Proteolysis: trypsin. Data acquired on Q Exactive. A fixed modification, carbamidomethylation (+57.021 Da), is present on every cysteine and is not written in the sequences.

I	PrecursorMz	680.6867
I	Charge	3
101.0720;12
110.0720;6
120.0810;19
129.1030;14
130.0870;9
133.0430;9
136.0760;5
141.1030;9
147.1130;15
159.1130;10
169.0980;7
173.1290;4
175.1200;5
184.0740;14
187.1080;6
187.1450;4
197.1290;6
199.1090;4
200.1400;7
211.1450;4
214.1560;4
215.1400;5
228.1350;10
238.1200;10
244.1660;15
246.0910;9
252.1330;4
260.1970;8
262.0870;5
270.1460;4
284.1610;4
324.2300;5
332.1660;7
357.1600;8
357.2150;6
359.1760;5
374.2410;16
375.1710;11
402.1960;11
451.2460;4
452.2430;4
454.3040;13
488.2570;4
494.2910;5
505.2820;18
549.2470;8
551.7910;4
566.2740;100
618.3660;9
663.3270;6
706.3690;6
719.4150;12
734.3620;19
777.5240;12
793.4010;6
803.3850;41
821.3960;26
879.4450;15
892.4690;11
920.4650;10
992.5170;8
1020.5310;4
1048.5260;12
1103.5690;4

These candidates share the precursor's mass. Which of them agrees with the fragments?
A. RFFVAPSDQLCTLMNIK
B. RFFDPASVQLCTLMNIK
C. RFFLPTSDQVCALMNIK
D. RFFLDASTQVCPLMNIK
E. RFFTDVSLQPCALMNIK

Pick B, RFFDPASVQLCTLMNIK.

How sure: high, 99%
Ion assignments:
imm(Q): 101.0720
imm(F): 120.0810
y1-H2O: 129.1030
y1-NH3: 130.0870
imm(C(cam)): 133.0430
internal-PA-CO: 141.1030
y1: 147.1130
internal-SV-CO: 159.1130
internal-PA: 169.0980
internal-SV: 187.1080
internal-TL-CO: 187.1450
internal-TL-H2O: 197.1290
internal-VQ-CO: 200.1400
internal-TL: 215.1400
internal-VQ: 228.1350
internal-MN: 246.0910
y2: 260.1970
internal-CT: 262.0870
b5²⁺: 332.1660
internal-LCT-H2O: 357.1600
y3-NH3: 357.2150
b6-NH3²⁺: 359.1760
y3: 374.2410
internal-LCT: 375.1710
b7-H2O²⁺: 402.1960
b3: 451.2460
y4-NH3: 488.2570
y4: 505.2820
b4-NH3: 549.2470
y9-H2O²⁺: 551.7910
b4: 566.2740
y5: 618.3660
b5: 663.3270
a6: 706.3690
y6: 719.4150
b6: 734.3620
a7: 793.4010
b7-H2O: 803.3850
b7: 821.3960
y7: 879.4450
a8: 892.4690
b8: 920.4650
parent²⁺: 1020.5310
b9: 1048.5260
y9-NH3: 1103.5690